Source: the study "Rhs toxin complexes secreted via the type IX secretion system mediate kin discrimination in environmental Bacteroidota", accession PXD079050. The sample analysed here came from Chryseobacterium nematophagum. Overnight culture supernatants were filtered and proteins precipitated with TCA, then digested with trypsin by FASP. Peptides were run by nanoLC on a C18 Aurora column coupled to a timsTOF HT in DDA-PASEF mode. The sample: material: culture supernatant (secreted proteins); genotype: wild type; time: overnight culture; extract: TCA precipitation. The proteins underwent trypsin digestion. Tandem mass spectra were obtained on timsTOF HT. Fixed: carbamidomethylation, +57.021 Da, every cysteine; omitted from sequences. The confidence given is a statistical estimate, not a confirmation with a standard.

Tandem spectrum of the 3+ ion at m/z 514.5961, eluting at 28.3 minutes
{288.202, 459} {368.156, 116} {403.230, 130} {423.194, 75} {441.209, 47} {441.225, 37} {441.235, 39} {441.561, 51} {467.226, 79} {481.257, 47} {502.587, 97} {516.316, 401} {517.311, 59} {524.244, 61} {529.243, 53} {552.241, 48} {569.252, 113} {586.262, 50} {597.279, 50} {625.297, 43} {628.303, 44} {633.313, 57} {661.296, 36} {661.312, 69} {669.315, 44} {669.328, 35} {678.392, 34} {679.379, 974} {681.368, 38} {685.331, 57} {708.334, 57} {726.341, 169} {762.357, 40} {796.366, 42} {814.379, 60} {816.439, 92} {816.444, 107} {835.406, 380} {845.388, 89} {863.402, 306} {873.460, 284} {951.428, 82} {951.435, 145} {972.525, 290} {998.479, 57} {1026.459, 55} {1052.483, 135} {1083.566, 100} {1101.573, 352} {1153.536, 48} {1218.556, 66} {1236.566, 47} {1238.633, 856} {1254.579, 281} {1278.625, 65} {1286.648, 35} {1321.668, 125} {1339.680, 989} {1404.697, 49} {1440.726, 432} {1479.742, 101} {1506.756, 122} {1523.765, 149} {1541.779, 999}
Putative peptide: TTTHEVGHYLN(deam)LR (confident)
Share of listed intensity explained: 78%
Cleavages seen: 11 of 12
Observed mass: 1540.766 Da
Stretches of unproven order: L12-R13
Peak labels:
1541.779,parent
1339.680,y11
679.379,y5
1238.633,y10
288.202,y2
1440.726,y12
516.316,y4
835.406,a8
1101.573,y9
863.402,b8
972.525,y8
873.460,y7
1254.579,b11
726.341,b7
403.230,y3
1321.668,y11-H2O
368.156,int THE
1083.566,y9-H2O
816.439,y6
845.388,b8-H2O
467.226,int THEV
423.194,b4-H2O
708.334,b7-H2O
1026.459,b9
529.243,int HYLN(deam)
552.241,b5-H2O
1236.566,b11-H2O
441.209,b4
669.315,b6